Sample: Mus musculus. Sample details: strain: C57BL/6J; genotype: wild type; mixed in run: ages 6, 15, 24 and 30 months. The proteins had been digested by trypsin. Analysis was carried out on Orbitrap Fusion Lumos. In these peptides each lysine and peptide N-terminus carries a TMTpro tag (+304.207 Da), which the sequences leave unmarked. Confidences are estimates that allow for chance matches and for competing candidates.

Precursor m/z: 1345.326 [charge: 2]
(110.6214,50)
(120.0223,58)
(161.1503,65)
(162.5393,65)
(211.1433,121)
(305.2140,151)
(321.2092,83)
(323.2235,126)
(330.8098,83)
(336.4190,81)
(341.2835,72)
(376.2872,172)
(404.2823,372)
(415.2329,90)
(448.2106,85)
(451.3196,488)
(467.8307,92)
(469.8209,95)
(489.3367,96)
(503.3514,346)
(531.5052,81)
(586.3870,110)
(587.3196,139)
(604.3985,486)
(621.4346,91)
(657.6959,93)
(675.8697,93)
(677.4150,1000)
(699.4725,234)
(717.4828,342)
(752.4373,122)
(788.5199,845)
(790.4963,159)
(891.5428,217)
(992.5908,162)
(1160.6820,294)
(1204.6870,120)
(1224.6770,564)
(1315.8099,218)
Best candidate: VVTIAPGLFATPLLTTLPEK, high
Mods: only the fixed ones; Formula: C115[13C]14H215N23[15N]4O33; Monoisotopic mass: 2688.6327 Da; Bond coverage: 11 of 19
Fragment annotation:
211.1433: internal-PL
305.2140: cleaved tag
376.2872: a1+
404.2823: b1+
415.2329: internal-PGLF
451.3196: y1+
503.3514: b2+
586.3870: b3-H2O+
587.3196: internal-PGLFAT
604.3985: b3+
677.4150: y3+
699.4725: b4-H2O+
717.4828: b4+
788.5199: b5+
790.4963: y4+
891.5428: y5+
992.5908: y6+
1315.8099: y9+